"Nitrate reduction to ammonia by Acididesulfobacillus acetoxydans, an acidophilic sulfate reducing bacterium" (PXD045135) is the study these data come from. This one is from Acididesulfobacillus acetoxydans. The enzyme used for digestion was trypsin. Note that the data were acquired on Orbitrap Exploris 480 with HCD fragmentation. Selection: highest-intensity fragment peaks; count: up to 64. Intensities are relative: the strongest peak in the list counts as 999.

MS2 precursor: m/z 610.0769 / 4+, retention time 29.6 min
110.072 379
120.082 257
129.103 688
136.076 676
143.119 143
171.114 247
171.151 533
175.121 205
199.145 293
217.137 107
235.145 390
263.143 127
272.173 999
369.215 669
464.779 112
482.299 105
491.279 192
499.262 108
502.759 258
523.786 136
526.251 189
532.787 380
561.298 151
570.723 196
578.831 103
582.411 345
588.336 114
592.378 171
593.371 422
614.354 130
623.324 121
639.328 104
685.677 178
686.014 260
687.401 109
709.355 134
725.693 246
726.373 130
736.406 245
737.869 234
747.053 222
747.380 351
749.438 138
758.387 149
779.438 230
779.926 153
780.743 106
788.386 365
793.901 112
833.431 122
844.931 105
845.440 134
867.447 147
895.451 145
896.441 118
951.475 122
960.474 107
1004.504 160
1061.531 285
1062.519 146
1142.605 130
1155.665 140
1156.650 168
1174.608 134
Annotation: 175.12 y1 | 526.25 y4 | 639.33 y5 | 867.45 y7 | 1004.50 y8 | 502.76 y8++ | 1061.53 y9 | 1174.61 y10 | 623.32 y11++ | 709.36 y13++ | 737.87 y14++ | 788.39 y15++ | 844.93 y16++ | 895.45 y17++ | 685.68 y19+++ | 747.05 y21+++ | 199.15 b2 | 749.44 b7 | 171.15 a2 | 110.07 immonium H | 136.08 immonium Y | 686.01 y19+++ iso1 | 845.44 y16++ iso1
Match: VVLAHQTLTGGDAIGHDILGMYR
Estimated probability: 0.99
Molecular formula: C107H173N31O32S
Cleavages seen: 15 of 22
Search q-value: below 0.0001
Protein's organism: Acididesulfobacillus acetoxydans